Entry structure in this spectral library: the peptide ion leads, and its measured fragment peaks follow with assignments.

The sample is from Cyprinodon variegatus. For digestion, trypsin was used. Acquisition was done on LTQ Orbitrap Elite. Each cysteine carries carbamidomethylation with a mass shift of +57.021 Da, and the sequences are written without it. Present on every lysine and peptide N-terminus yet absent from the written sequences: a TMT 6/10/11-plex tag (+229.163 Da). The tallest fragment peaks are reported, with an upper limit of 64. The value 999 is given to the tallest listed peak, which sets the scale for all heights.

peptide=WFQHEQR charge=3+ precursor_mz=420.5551
(101.0708 178) "Imm-Q"
(110.0712 993) "Imm-H"
(112.0870 63) "Imm-R-NH3"
(116.0705 76)
(120.0809 622) "Imm-F"
(158.0924 110) "y1-NH3"
(173.1496 92)
(175.1191 415) "y1"
(176.0820 44)
(186.1528 45)
(208.6284 46)
(221.1034 209)
(227.1028 49)
(230.1701 999) "whole tag"
(232.1121 253)
(239.1140 79) "int(HE-CO)"
(240.0978 75) "int(EQ-H2O)"
(244.1123 57)
(249.0980 220) "int(HE-H2O)"
(251.2477 287)
(253.2420 287)
(255.2487 493)
(255.2610 242)
(257.2554 183)
(257.2679 145)
(258.1087 38) "int(EQ)"
(259.1227 160)
(261.2684 104)
(267.1088 162) "int(HE)"
(268.1404 67)
(269.1247 101)
(287.1912 55)
(303.1774 494) "y2"
(304.2182 185)
(317.1752 175)
(351.3112 37)
(377.1570 61) "int(QHE-H2O)"
(378.1401 65)
(380.1566 66)
(388.2550 672) "a1"
(395.1672 45) "int(QHE)"
(397.1827 41)
(406.2658 46)
(414.2098 129) "y3-H2O"
(416.2498 839) "b1"
(432.2200 515) "y3"
(445.8072 108)
(506.2000 38)
(518.2964 78)
(535.3231 411) "a2"
(552.2524 85) "y4-NH3"
(563.3172 430) "b2"
(569.2783 529) "y4"
(571.2947 172)
(580.3447 229)
(663.3815 94) "a3"
(680.3109 251) "y5-NH3"
(683.3813 39)
(691.3765 156) "b3"
(697.3372 75) "y5"
(783.4122 224)
(809.3669 74)
(838.4987 86)
(844.4067 108) "y6"
Certainty: secure, 99%

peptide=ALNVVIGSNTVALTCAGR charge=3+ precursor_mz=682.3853
(110.0712 54)
(120.0802 66)
(136.0757 41)
(158.0922 68) "y1-NH3"
(171.0761 45)
(175.1189 118) "y1"
(198.0872 65) "int(NT-H2O)"
(216.0979 87) "int(NT)"
(230.1704 302) "whole tag"
(248.1805 42)
(251.2479 192)
(253.2422 224)
(255.2485 319)
(255.2609 155)
(257.2555 183)
(257.2673 86)
(261.2684 104)
(273.2124 55) "a1"
(285.1195 82)
(286.1752 43) "int(ALT)"
(301.2076 159) "b1"
(303.1770 58) "y3"
(317.1754 133)
(376.2742 40)
(414.2920 162) "b2"
(429.0886 88)
(463.2064 74) "y4"
(500.3374 78) "a3"
(528.3340 999) "b3"
(564.2549 229) "y5"
(599.4082 215) "a4"
(599.8513 56)
(627.4026 945) "b4"
(650.4866 61)
(677.3398 126) "y6"
(698.4755 59) "a5"
(726.4705 639) "b5"
(748.3763 524) "y7"
(778.3896 47)
(839.5518 81) "b6"
(847.4417 160) "y8"
(858.4843 41)
(912.4647 39)
(920.8606 43)
(937.4853 55)
(986.2609 43)
(1001.2584 47)
(1023.6437 42)
(1039.0205 45)
(1056.3828 47)
(1081.3251 42)
(1134.0966 51)
(1209.6387 82)
(1329.8008 63)
(1338.7849 84)
(1374.0378 49)
(1439.2942 64)
(1481.1262 54)
(1509.3716 50)
(1564.8438 53)
(1590.7207 57)
(1645.1853 68)
(1779.1777 75)
(1855.3956 59)
Certainty: secure, 99%

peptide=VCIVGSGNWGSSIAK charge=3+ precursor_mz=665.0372
(105.8571 36)
(105.9947 37)
(109.5484 45)
(110.0711 86)
(116.8168 37)
(120.0809 154)
(133.0860 172)
(133.1865 42)
(136.0754 86)
(159.0919 385) "Imm-W"
(170.0312 57)
(170.1010 45)
(173.1280 42)
(173.1499 86)
(175.1187 78)
(178.1540 42)
(206.5023 45)
(230.1703 708) "whole tag"
(233.7615 65)
(242.5671 45)
(246.2458 56)
(247.2803 50)
(248.1805 214)
(251.2478 558)
(253.2417 551)
(255.2483 999)
(255.2612 384)
(257.2550 475)
(257.2682 187)
(261.2686 327)
(273.9022 57)
(299.8347 54)
(307.1689 58)
(329.2389 101) "b1"
(329.6813 57)
(367.2281 63)
(376.2752 175) "y1"
(398.5664 61)
(429.0898 119)
(447.3135 492) "y2"
(477.4960 55)
(489.2681 146) "b2"
(512.5720 50)
(535.5208 54)
(560.3953 66) "y3"
(579.5229 58)
(602.3518 256) "b3"
(607.6691 61)
(618.3732 102)
(702.4238 61)
(741.6022 66)
(758.4383 104) "b5"
(786.1317 66)
(1050.7548 81)
(1102.6635 74)
(1172.0713 88)
(1212.6050 78)
(1365.0414 86)
(1649.4756 102)
(1706.2168 94)
Certainty: secure, 99%

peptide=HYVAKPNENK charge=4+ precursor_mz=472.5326
(110.0712 32) "Imm-H"
(136.0757 447) "Imm-Y"
(167.0814 22)
(170.1206 55)
(173.1497 62)
(184.1079 36) "int(PN-CO)"
(186.1530 39)
(188.1595 19)
(212.1031 50) "int(PN)"
(212.1130 19)
(230.1702 999) "whole tag"
(235.1442 17)
(248.1810 53)
(251.2474 385)
(251.6521 36)
(253.2415 293)
(255.2483 502)
(255.2613 267)
(257.2550 181)
(257.2675 136)
(261.2685 115)
(313.2444 94)
(330.2702 83)
(339.2342 100) "a1"
(341.1451 25) "int(PNE)"
(350.7028 21) "b4²⁺"
(367.2292 721) "b1"
(376.2753 149) "y1"
(386.2603 84)
(412.2758 19)
(429.0890 53)
(429.3026 128) "int(AK)"
(444.5991 24)
(445.9333 26)
(457.2967 32)
(490.3181 124) "y2"
(500.3777 18)
(502.2974 34) "a2"
(528.3708 31) "int(VAK)"
(530.2927 424) "b2"
(601.3530 197) "y3-H2O"
(619.3615 112) "y3"
(621.3636 28) "y7-NH3²⁺"
(629.3577 157) "b3"
(629.8795 42) "y7²⁺"
(631.3898 17)
(663.4384 22)
(691.4348 25) "int(YVAK)"
(700.3995 54) "b4"
(716.3796 22) "y4-NH3"
(717.4239 29)
(733.4037 108) "y4"
(744.3719 36)
(813.4314 36) "y5-NH3"
(830.4583 70) "y5"
(902.5325 19)
(943.6550 112)
(944.5837 68)
(945.6489 157)
(1029.6598 227) "a5"
(1057.6548 316) "b5"
(1187.7124 54) "y6"
(1440.4651 18)
(1901.0116 19)
Certainty: secure, 99%

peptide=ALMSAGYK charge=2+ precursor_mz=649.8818
(110.0713 21)
(173.1284 28)
(173.1494 28)
(186.1532 41)
(216.0981 23)
(229.1664 21)
(230.1703 574) "whole tag"
(251.2481 639)
(255.2484 999)
(255.2613 551)
(257.2551 232)
(257.2676 200)
(261.2687 242)
(271.6604 25)
(273.2122 114) "a1"
(301.2075 219) "b1"
(313.2423 21)
(362.7474 20)
(376.2762 134) "y1"
(386.2967 26) "a2"
(396.5683 21)
(414.2926 122) "b2"
(429.0888 110)
(431.2036 18)
(445.7146 19)
(452.5860 77)
(452.9191 37)
(465.8055 49)
(490.9394 24)
(491.2741 25) "y7-NH3²⁺"
(498.6342 21)
(517.3326 23) "a3"
(545.3323 67) "b3"
(554.7645 23)
(583.6143 19)
(596.3588 59) "y3"
(619.3645 23)
(619.5554 21)
(630.3663 20)
(632.3644 54) "b4"
(667.3942 32) "y4"
(678.3729 32)
(678.7538 20)
(703.3975 31) "b5"
(739.9898 20)
(754.4301 71) "y5"
(760.4209 25) "b6"
(864.4438 28)
(866.0003 21)
(923.4821 28) "b7"
(958.6000 142)
(963.5008 23)
(1045.4280 26)
(1099.3324 24)
(1104.9150 32)
(1140.6188 28)
(1141.6163 62)
(1143.6401 89)
(1144.6288 78)
(1156.4519 26)
(1258.7672 38)
(1290.6086 28)
(1298.7521 134) "parent"
(1373.7500 109)
Certainty: secure, 99%